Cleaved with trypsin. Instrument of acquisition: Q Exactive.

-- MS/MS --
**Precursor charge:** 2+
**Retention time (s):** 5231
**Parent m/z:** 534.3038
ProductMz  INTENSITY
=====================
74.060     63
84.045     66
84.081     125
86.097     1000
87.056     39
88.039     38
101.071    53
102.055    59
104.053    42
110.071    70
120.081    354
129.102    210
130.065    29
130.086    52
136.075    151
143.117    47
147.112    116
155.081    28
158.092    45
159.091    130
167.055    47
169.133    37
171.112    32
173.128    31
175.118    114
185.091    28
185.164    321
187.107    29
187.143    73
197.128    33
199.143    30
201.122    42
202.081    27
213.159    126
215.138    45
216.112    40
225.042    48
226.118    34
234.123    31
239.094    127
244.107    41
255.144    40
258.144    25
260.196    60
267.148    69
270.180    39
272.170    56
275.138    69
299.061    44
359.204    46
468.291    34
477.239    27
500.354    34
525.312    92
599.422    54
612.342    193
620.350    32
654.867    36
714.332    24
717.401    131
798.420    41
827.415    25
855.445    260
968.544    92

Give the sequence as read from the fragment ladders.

The precursor appears at m/z 534.3038 with charge 2+; its neutral mass is 1066.593 Da.

From the C-terminus, the y series, with water plus one proton (19.018) as its origin:
y1 175.118: +156.100 = R
y2 272.170: +97.052 = P
y4 468.291: +196.121 = a gap that may be P + V (this step gives no order)
y5 525.312: +57.021 = G
y6 612.342: +87.030 = S
y7 798.420: +186.078 = W
y8 855.445: +57.025 = G
From: last y ion; to: whole peptide (MH+); difference: 212.16 = a gap that may be L/I + V (this step gives no order)

Stepping through the b ions from the N-terminus, beginning from a proton (1.007):
b2 213.159: +212.152 = a gap that may be L/I + V (this step gives no order)
b3 270.180: +57.021 = G

Together the steps give [212.152]GWSG[196.121]PR, with each open stretch written as its mass.

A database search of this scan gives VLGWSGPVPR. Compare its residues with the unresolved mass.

- VL: calculated 212.152, observed 212.152
- PV: calculated 196.121, observed 196.121
The whole peptide comes to 1066.592 Da, against 1066.593 measured.

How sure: 0.99
Annotation: 175.118 (y1), 272.170 (y2), 468.291 (y4), 525.312 (y5), 612.342 (y6), 798.420 (y7), 855.445 (y8), 213.159 (b2), 270.180 (b3), 158.092 (y1-NH3), 255.144 (y2-NH3), 185.164 (a2), 143.117 (internal-LG-CO), 155.081 (internal-GP), 169.133 (internal-PV-CO), 171.112 (internal-LG), 197.128 (internal-PV), 216.112 (internal-GW-CO), 244.107 (internal-GW), 86.097 (imm L/I), 159.091 (imm W)